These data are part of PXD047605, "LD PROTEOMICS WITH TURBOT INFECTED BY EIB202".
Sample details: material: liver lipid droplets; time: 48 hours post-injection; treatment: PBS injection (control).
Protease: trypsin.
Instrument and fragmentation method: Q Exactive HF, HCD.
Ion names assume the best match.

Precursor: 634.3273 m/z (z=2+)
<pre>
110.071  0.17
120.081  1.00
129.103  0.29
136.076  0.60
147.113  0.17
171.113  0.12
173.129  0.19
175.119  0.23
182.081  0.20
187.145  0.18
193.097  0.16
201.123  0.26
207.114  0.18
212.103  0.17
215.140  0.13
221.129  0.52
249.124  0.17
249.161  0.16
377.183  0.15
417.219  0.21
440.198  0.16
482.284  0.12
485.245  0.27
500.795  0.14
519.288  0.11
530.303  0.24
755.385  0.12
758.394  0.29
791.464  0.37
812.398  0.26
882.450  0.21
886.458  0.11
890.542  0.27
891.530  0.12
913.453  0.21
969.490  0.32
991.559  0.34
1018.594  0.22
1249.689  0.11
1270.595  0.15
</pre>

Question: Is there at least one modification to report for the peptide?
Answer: Yes, list oxidation on M4.

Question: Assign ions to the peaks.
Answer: 182.081 is y1, 171.113 is b2, 417.219 is b4, 530.303 is b5, 758.394 is b7, 886.458 is b8, 969.490 is b9-H2O, 136.076 is Y immonium

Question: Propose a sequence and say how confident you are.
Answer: {"IGVM[Oxidation]LPMQTVY": "99%"}

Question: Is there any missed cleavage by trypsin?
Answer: Missed sites: 0.

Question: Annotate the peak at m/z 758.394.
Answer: That's b7 at m/z 758.394, in other words the first 7 residues (IGVMLPM), charge 1+.

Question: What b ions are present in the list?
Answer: b2, b4, b5, b7 and b8.

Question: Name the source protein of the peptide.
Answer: BBSome complex member BBS1 (F2P81_022845, A0A6A4S5Z1), residues 669 to 679; the same sequence is also encoded elsewhere (other genes: 2).